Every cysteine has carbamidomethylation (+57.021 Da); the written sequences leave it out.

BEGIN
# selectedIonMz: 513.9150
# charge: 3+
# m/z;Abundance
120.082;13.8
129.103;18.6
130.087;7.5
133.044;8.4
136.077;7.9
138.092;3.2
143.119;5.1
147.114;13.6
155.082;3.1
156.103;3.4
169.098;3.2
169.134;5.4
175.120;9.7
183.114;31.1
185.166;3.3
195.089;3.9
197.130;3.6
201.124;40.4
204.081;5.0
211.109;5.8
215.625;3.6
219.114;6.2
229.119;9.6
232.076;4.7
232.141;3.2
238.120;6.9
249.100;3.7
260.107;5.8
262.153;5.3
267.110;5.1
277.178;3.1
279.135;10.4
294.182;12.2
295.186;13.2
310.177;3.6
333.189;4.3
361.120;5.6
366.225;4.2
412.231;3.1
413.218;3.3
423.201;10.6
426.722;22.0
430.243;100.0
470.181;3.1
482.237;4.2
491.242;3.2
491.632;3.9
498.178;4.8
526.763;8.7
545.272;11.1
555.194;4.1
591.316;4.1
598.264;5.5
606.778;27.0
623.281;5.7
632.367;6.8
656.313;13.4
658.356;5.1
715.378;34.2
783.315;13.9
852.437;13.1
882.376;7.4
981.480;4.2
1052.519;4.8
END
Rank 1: EVVCAEHGIDPTGR (99%)
Molecular formula: C63H102N20O23S
Calculated monoisotopic mass: 1538.7147 Da
Error: +5.5 ppm
Share of listed intensity explained: 64%
Assigned peaks: 133.04 imm(C(cam)), 175.12 y1, 195.09 int(HG), 201.12 a2, 204.08 int(CA-CO), 211.11 b2-H2O, 215.63 y4++, 229.12 b2, 232.08 int(CA), 232.14 y2, 249.10 int(EH-H2O), 260.11 int(VC), 267.11 int(EH), 310.18 b3-H2O, 333.19 y3, 361.12 int(CAE), 412.23 y4-H2O, 413.22 y4-NH3, 423.20 int(HGID), 426.72 y8++, 430.24 y4, 482.24 y9-H2O++, 491.24 y9++, 498.18 int(CAEH), 526.76 y10++, 545.27 y5, 598.26 y11-NH3++, 606.78 y11++, 656.31 y12++, 658.36 y6, 715.38 y7, 852.44 y8, 882.38 b8, 981.48 y9, 1052.52 y10

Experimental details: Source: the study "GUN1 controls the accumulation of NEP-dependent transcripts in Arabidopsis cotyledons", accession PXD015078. The sample was taken from Arabidopsis thaliana. The sample: strain: Col-0; genotype: wild type; material: seedlings (cotyledons); treatment: none (no lincomycin); time: 6 days after sowing; extract: soluble protein fraction. Enzyme: trypsin. Instrument used: Q Exactive.